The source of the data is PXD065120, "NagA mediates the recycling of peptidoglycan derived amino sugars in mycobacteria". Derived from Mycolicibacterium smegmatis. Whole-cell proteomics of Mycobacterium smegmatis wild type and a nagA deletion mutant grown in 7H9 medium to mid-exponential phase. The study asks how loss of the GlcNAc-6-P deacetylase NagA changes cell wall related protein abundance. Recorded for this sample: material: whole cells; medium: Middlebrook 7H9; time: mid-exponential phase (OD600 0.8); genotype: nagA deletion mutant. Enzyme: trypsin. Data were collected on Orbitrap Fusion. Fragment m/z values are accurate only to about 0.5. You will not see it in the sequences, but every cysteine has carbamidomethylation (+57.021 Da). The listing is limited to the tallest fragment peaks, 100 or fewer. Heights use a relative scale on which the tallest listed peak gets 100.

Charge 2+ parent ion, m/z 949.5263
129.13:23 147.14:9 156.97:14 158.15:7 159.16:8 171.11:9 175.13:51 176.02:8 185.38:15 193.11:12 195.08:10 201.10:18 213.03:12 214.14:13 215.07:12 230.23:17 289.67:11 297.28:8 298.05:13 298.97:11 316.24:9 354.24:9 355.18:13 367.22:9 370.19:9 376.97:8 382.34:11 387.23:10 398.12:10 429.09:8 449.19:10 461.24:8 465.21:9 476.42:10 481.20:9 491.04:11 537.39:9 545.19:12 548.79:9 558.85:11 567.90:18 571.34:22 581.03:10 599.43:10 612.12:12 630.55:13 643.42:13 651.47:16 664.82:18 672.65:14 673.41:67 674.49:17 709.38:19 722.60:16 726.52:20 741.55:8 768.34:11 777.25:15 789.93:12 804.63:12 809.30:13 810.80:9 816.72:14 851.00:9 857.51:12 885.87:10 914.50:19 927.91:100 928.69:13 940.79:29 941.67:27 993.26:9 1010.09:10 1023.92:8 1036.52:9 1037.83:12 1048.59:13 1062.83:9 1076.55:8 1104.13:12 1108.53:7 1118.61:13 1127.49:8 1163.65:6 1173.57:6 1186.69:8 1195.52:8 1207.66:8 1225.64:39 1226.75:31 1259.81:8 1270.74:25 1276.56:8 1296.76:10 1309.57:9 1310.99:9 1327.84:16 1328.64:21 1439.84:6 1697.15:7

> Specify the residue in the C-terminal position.
R, that is, arginine.

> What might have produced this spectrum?
* TTIVRPGGLTNDAGTGLVR, firm

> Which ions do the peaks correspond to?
{"673.41": "y_7", "558.85": "y_11 2+", "1173.57": "y_12", "1327.84": "y_14", "316.24": "b_3", "571.34": "b_5", "1225.64": "b_12", "1296.76": "b_13", "651.47": "b_6-NH3", "1207.66": "b_12-H2O", "175.13": "y_1 or a_2", "387.23": "y_3 or a_4", "940.79": "prec-H2O 2+", "674.49": "y_7 13C", "1226.75": "b_12 13C"}

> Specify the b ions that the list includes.
b3, b5, b12 and b13.

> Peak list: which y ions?
y7, y11, y12 and y14.